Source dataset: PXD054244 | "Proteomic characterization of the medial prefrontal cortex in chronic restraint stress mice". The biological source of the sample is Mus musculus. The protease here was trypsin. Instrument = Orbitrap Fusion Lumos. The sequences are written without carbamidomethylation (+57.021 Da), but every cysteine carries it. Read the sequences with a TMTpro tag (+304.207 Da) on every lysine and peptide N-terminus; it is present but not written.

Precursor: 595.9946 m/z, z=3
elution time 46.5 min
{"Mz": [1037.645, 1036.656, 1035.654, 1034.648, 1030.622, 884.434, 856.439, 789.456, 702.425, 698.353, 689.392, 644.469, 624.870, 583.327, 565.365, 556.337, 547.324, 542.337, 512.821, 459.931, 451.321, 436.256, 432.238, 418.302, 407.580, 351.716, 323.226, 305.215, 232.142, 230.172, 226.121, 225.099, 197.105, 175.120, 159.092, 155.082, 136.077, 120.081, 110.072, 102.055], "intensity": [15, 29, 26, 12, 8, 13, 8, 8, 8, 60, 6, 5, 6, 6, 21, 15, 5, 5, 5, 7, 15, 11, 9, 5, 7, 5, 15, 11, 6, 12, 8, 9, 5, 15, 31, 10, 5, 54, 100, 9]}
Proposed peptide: MFDWISHNK - 0.99
Modifications: only the fixed ones
Molecular formula: C70[13C]14H126N16[15N]4O20S
Calculated monoisotopic mass: 1784.9529 Da
Precursor error: +5.1 ppm
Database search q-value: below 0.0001
From protein: Kalirin (Kalrn, A2CG49)
Residues: 304-312
Protein's organism: Mus musculus
Stretches of unproven order: none
Peak assignments:
Imm-H: 110.07
b(3): 698.35
Imm-F: 120.08
Imm-W: 159.09
y(2): 565.37
y(1): 451.32
b(4): 884.43
b(1): 436.26
tag ion: 305.22
internal SH: 225.10
a(4): 856.44
y(4): 789.46
y(3): 702.43
b(2): 583.33
y(3)^2: 351.72
internal SH-CO: 197.11